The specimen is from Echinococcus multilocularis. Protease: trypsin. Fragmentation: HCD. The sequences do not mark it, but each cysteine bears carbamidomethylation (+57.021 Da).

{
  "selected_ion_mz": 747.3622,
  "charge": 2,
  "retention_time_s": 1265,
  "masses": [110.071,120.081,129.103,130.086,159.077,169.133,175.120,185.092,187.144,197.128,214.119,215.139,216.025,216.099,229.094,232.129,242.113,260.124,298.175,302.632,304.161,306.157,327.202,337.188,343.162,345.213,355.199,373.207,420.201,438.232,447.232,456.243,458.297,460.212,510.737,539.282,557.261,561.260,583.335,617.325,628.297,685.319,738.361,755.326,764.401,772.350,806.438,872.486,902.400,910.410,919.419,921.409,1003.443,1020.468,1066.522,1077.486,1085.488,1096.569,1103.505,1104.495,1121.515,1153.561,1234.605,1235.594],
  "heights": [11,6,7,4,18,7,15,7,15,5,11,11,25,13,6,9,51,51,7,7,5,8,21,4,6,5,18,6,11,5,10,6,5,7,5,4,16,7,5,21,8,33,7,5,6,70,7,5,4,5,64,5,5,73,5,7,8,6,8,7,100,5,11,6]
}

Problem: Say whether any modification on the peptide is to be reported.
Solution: No, there is none to report.

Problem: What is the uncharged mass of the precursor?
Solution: The neutral mass is 1492.710 Da, from (m/z − 1.00728) × 2.

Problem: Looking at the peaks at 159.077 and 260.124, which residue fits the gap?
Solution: The separation is 101.047, consistent with threonine (T) at residue mass 101.048.

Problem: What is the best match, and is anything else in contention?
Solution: TGTITTFSGAHNMR [very strong]

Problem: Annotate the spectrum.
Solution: y10 1121.515 | y9 1020.468 | y7 772.350 | y8 919.419 | b3 260.124 | b3-H2O 242.113 | y6 685.319 | b2 159.077 | b4-H2O 355.199 | y4 557.261 | internal-TI-CO 187.144 | y1 175.120 | internal-SGA 216.099 | internal-TI 215.139 | y11 1234.605 | y3 420.201 | imm. H 110.071 | a3 232.129 | y2 306.157 | y5 628.297 | y10-H2O 1103.505 | y10-NH3 1104.495 | parent-H2O++ 738.361 | y8++ 460.212 | y10++ 561.260 | imm. F 120.081 | b4 373.207 | b5-H2O 456.243 | internal-TI-H2O 197.128 | y7-NH3 755.326 | y9++ 510.737 | y9-NH3 1003.443 | a4 345.213 | y8-NH3 902.400
Further peaks fit a co-eluting peptide: NNNSSNTFGIGSQR, 2+, precursor 748.35. Ions: b2 229.094 | y4 447.232 | y7 764.401 | y10 1066.522 | y11 1153.561